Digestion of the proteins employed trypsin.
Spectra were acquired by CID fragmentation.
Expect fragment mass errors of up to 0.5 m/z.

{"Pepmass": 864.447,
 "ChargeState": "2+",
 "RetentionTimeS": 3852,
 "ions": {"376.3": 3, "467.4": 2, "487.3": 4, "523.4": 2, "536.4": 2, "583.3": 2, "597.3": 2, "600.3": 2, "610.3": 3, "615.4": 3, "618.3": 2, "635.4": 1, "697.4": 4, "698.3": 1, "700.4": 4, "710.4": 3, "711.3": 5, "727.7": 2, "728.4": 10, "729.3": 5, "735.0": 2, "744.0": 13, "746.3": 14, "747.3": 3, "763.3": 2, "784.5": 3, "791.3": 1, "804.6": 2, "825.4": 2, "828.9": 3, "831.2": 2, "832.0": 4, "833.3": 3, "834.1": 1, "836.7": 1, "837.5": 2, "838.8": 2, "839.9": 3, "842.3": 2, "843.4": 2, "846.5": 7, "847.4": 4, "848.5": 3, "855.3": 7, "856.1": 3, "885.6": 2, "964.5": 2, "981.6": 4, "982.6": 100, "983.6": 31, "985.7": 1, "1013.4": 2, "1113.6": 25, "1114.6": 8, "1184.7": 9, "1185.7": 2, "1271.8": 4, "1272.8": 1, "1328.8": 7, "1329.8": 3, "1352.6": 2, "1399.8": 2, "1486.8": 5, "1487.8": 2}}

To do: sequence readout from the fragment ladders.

In neutral form, the 2+ precursor at m/z 864.447 has a mass of 1726.879 Da.

Stepping through the y ions from the C-terminus, beginning from water plus a proton (19.018):
y1 376.3: +357.3 = K(+229.16)
y2 523.4: +147.1 = F
y3 610.3: +86.9 = S
y4 697.4: +87.1 = S
y5 784.5: +87.1 = S
y6 885.6: +101.1 = T
y7 982.6: +97.0 = P
y8 1113.6: +131.0 = M
y9 1184.7: +71.1 = A
y10 1271.8: +87.1 = S
y11 1328.8: +57.0 = G
y13 1486.8: +158.0 = a gap that fits A + S, or G + T (order open)
Last y ion to MH+: 241.1 = a gap that fits L/I + Q (order open)

b ladder as read from the N-terminus, with a proton (1.007) as the base:
b ion 615.4: +614.4 = a gap of unknown composition
b ion 746.3: +130.9 = M
b ion 1352.6: +606.3 = a gap of unknown composition
Delta mass, final b ion to full peptide (MH+ minus water): 357.3 = K(+229.16)

From these steps alone: [241.1 Da][158.0 Da]GSAMPTSSSFK[+229.1629].

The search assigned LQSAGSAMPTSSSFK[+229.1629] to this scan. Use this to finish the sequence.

- LQ: calculated 241.143, observed 241.1
- SA: calculated 158.069, observed 158.0
Peptide mass: 1726.876 Da (calculated).

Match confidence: 0.99
Peak labels:
- 982.6: y7
- 983.6: y7 isotope
- 1113.6: y8
- 746.3: b8
- 744.0: y13^2
- 728.4: b8-H2O
- 1184.7: y9
- 1114.6: y8 isotope
- 1328.8: y11
- 1486.8: y13
- 697.4: y4
- 700.4: y12^2
- 1271.8: y10
- 784.5: y5
- 615.4: b7
- 376.3: y1
- 610.3: y3
- 747.3: b8 isotope
- 1329.8: y11 isotope
- 964.5: y7-H2O
- 885.6: y6
- 1185.7: y9 isotope
- 1487.8: y13 isotope
- 1352.6: b14
- 597.3: b7-H2O
- 825.4: b9-H2O
- 523.4: y2
- 698.3: y4 isotope
- 1272.8: y10 isotope